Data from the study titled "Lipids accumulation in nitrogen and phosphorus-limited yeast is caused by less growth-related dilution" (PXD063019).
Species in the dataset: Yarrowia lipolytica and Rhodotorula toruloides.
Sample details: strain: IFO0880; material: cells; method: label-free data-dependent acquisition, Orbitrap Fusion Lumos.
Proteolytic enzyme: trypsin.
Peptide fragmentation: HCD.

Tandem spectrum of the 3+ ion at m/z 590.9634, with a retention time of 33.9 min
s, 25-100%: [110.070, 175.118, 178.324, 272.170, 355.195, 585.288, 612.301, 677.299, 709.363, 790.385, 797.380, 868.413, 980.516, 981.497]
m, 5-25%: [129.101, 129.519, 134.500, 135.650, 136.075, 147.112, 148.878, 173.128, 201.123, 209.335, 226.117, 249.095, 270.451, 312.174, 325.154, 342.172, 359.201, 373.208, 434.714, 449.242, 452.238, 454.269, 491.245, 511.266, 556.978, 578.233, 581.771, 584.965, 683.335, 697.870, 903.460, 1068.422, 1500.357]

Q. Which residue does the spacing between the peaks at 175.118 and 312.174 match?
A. Spacing 137.056 -> histidine (H), residue mass 137.059.

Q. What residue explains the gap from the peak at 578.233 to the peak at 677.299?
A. For a gap of 99.066, the match is valine (V), with residue mass 99.068.

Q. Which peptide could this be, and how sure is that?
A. [-17.0265]-QQHSNVLLANAYHHR
Reliability: 99%

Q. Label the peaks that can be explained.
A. 175.12 [y1 +R], 312.17 [y2 +H], 449.24 [y3 +H], 612.30 [y4 +Y], 683.34 [y5 +A], 342.17 [y5++], 797.38 [y6 +N], 868.41 [y7 +A], 434.71 [y7++], 981.50 [y8 +L], 491.25 [y8++], 697.87 [y12++], 511.27 [y13+++ +H], 578.23 [b5], 677.30 [b6 +V], 790.39 [b7 +L], 903.46 [b8 +L], 452.24 [b8++], 584.97 [parent-H2O+++], 585.29 [parent-NH3+++], 110.07 [immonium H], 136.08 [immonium Y]